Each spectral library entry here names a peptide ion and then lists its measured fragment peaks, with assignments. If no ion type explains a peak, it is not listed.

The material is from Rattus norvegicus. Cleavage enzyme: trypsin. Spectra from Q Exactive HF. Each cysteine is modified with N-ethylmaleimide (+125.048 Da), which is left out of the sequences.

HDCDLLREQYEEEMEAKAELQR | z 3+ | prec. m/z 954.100
253.09 100 <b2>
416.26 27 <y3>
538.28 22 <y9++>
545.30 23 <y4>
596.17 31 <b4>
616.34 74 <y5>
618.27 20 <b9++>
699.80 18 <b10++>
744.43 53 <y6>
764.33 33 <b11++>
815.47 81 <y7>
828.85 37 <b12++>
893.37 74 <b13++>
944.52 62 <y8>
948.10 28 <p-H2O+++>
948.43 70 <p-NH3+++>
958.89 31 <b14++>
1019.97 14 <y16++>
1023.41 39 <b15++>
1058.92 21 <b16++>
1075.55 45 <y9>
1122.98 13 <b17++>
1133.06 42 <y18++>
1190.57 19 <y19++>
1204.60 28 <y10>
1304.60 71 <y20++>
1333.64 24 <y11>
1353.62 20 <y21-NH3++>
1362.10 88 <y21++>
1656.68 12 <b12>
ID confidence: high, 99%

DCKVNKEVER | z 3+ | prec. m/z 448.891
102.06 17 <immonium E>
175.12 84 <y1>
304.16 31 <y2>
316.10 38 <a2>
330.69 11 <y5++>
357.16 17 <CK internal>
379.20 12 <y6-NH3++>
387.71 17 <y6++>
403.23 100 <y3>
410.55 37 <y9+++>
428.73 12 <y7-NH3++>
437.24 24 <y7++>
443.22 11 <p-NH3+++>
456.22 9 <CKV internal>
492.78 23 <y8-NH3++>
501.29 40 <y8++>
514.26 20 <y4-H2O>
532.27 88 <y4>
553.24 9 <b4-H2O>
571.25 12 <b4>
615.32 19 <y9++>
660.37 18 <y5>
774.41 23 <y6>
873.48 17 <y7>
ID confidence: high, 99%

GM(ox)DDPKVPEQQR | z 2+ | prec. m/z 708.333
175.12 27 <y1>
205.06 7 <b2>
325.22 16 <PKV internal>
371.12 7 <b4-CH4SO>
431.23 10 <y3>
491.28 41 <y8++>
657.33 100 <y5>
676.33 40 <p-CH4SO++>
695.33 12 <b7-CH4SO>
756.40 28 <y6>
759.33 8 <b7>
981.55 32 <y8>
ID confidence: high, 99%

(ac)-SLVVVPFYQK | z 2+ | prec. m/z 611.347
86.10 96 <immonium L/I>
102.06 8 <a1>
120.08 19 <immonium F>
129.10 12 <y1-H2O>
136.08 15 <immonium Y>
147.11 11 <y1>
171.15 10 <VV-CO internal>
185.16 13 <LV-CO internal>
197.13 8 <VP internal>
199.14 14 <VV internal>
213.16 7 <LV internal>
215.14 6 <a2>
217.13 10 <PF-CO internal>
225.12 95 <b2-H2O>
243.13 65 <b2>
245.13 22 <PF internal>
257.16 6 <y2-H2O>
258.14 10 <y2-NH3>
275.17 15 <y2>
292.13 11 <YQ internal>
314.21 14 <a3>
342.20 73 <b3>
408.19 16 <PFY internal>
438.23 27 <y3>
441.27 19 <b4>
536.25 15 <PFYQ internal>
585.30 6 <y4>
682.35 100 <y5>
781.42 31 <y6>
880.49 24 <y7>
ID confidence: high, 99%

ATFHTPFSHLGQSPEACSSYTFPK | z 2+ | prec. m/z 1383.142
226.15 17 <y2-H2O>
239.11 16 <HT internal>
244.17 93 <y2>
386.18 15 <TFH internal>
391.23 38 <y3>
429.23 15 <a4>
457.22 37 <b4>
492.28 22 <y4>
540.26 29 <b5-H2O>
558.27 100 <b5>
1008.46 21 <b9-H2O>
1026.49 23 <b9>
1046.95 18 <b19-H2O++>
1104.49 18 <y19++>
1128.49 27 <y9>
1139.55 29 <b10>
1179.02 42 <b21-H2O++>
1252.55 30 <b22-H2O++>
1324.63 38 <b12>
1354.59 33 <y11>
1374.14 42 <p-H2O++>
1374.62 62 <p-NH3++>
1393.66 34 <b13-H2O>
1441.63 25 <y12>
1626.71 34 <y14>
1739.81 20 <y15>
1876.83 17 <y16>
1936.88 14 <b17>
2208.05 49 <y19>
ID confidence: high, 99%